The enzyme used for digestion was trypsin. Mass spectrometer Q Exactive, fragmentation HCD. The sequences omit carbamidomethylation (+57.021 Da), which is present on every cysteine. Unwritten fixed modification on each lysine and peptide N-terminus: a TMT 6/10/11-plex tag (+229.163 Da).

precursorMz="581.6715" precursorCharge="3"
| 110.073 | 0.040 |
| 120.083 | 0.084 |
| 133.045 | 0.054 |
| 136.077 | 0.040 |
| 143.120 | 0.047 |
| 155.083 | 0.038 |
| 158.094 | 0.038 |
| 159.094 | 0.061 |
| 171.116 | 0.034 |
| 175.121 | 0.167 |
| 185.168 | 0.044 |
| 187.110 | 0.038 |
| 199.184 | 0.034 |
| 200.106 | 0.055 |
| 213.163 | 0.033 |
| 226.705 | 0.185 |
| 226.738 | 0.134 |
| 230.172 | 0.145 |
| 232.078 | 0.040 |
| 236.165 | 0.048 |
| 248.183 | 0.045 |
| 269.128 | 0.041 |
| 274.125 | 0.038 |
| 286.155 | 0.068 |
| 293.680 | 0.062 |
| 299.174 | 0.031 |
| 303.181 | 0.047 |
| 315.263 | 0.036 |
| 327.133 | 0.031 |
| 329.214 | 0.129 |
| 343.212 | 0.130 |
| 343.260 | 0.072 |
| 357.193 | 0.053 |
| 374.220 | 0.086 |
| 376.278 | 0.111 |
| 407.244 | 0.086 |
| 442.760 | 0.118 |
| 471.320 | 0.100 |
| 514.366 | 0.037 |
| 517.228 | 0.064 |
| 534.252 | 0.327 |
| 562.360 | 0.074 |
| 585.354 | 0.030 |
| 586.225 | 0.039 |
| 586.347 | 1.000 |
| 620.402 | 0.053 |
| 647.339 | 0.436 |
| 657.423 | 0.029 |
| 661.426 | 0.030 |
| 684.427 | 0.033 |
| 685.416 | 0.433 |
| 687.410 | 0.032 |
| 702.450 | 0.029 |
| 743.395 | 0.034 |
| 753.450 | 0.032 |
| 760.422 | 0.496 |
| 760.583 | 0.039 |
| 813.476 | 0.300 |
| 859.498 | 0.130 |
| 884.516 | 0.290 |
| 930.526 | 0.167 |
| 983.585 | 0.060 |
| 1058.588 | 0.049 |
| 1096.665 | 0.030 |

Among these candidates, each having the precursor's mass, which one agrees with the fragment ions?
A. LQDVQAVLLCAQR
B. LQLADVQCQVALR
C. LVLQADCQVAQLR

Option A. Count the b and y ions that match: 17 for A, 5 for B and 4 for C.

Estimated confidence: high, 99%
Fragment matches:
586.347  b(3)
760.422  y(6)
647.339  y(5)
685.416  b(4)
534.252  y(4)
813.476  b(5)
884.516  b(6)
930.526  y(8)
175.121  y(1)
230.172  intact tag
859.498  y(7)
471.320  b(2)
374.220  y(3)
343.260  b(1)
286.155  y(2)-NH3
517.228  y(4)-NH3
983.585  b(7)
200.106  int QA
133.045  immonium C(cam)
357.193  y(3)-NH3
1058.588  y(9)
303.181  y(2)
143.120  int AV-CO
185.168  int VL-CO
232.078  int CA
274.125  int LC
158.094  y(1)-NH3
315.263  a(1)
171.116  int AV
743.395  y(6)-NH3
213.163  int VL
299.174  int VQA
1096.665  b(8)
657.423  a(4)